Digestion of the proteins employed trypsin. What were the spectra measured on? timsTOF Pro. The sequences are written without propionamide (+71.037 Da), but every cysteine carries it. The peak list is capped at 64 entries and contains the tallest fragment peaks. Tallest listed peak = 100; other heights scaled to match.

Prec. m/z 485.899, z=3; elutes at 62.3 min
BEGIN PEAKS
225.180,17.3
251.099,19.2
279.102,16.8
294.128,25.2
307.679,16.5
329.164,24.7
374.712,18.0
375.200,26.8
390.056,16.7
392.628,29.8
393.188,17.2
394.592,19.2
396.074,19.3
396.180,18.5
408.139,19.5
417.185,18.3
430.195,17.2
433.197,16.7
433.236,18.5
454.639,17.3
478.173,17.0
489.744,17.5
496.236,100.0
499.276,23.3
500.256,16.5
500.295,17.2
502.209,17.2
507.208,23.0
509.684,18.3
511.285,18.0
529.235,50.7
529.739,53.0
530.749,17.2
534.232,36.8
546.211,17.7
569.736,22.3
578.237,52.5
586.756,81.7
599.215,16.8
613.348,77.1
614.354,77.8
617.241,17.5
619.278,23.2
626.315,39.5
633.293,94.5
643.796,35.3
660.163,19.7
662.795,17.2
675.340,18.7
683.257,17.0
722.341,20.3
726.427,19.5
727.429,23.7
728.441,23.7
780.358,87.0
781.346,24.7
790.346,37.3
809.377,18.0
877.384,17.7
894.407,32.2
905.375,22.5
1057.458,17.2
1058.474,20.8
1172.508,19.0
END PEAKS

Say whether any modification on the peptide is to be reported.
Modifications to report: none.

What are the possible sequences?
GLIDYNFHCFR
How sure: 99%
Other candidates: none found

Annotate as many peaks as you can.
496.236 is y3 | 529.235 is y7++ | 529.739 is y7++ iso1 | 578.237 is y8-NH3++ | 586.756 is y8++ | 633.293 is y4 | 780.358 is y5 | 877.384 is y6-NH3 | 894.407 is y6 | 1057.458 is y7 | 1172.508 is y8

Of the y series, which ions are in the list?
y3, y4, y5, y6, y7 and y8.

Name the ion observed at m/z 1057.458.
The peak at m/z 1057.458 belongs to y7, i.e. the last 7 residues (YNFHCFR), charge 1+.

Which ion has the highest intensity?
m/z 496.236 is labelled y3, which refers to the last 3 residues (CFR), charge 1+.

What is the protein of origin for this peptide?
Ras-related GTP-binding protein C (RRAGC, Q9HB90), residues 350 to 360; it is shared, with other genes numbering 1.